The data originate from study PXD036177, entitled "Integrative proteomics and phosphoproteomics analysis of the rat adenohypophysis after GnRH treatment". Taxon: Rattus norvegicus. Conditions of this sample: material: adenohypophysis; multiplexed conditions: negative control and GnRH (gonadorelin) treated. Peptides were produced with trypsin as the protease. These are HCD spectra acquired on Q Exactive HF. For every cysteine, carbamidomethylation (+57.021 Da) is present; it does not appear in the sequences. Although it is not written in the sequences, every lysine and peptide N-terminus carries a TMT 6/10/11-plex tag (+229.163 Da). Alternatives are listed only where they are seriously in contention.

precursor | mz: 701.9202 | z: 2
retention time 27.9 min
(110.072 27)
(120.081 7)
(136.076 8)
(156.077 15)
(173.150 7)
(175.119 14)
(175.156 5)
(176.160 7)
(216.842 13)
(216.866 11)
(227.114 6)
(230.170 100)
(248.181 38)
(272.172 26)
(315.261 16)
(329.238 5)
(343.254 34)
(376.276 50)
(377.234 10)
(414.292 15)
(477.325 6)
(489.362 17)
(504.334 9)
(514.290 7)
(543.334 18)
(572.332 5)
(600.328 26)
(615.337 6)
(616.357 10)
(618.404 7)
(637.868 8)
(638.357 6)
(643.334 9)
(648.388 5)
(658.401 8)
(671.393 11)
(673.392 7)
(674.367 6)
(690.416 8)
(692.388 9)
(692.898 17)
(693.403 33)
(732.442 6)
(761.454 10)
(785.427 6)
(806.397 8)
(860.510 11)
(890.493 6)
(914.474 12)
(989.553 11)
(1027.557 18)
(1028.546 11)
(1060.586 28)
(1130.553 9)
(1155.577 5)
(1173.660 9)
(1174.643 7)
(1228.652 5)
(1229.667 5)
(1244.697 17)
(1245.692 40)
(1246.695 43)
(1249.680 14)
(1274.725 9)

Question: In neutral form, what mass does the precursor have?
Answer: (m/z − 1.00728) × 2 = 1401.826 Da.

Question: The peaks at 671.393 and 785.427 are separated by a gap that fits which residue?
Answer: The separation is 114.034, consistent with asparagine (N) at residue mass 114.043.

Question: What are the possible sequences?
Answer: IAEQNELK
Reliability: 99%

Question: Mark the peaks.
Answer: y1 = 376.276; y2 = 489.362; y3 = 618.404; y4 = 732.442; y5 = 860.510; y6 = 989.553; y7 = 1060.586; b1 = 343.254; b2 = 414.292; b3 = 543.334; b4 = 671.393; b5 = 785.427; b6 = 914.474; b7 = 1027.557; a1 = 315.261; precursor-NH3++ = 693.403; cleaved tag = 230.170

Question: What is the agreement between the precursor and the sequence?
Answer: We calculate m/z 701.9189, so the error is +1.8 ppm.

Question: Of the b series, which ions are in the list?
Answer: b1, b2, b3, b4, b5, b6 and b7.

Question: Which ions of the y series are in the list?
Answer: y1, y2, y3, y4, y5, y6 and y7.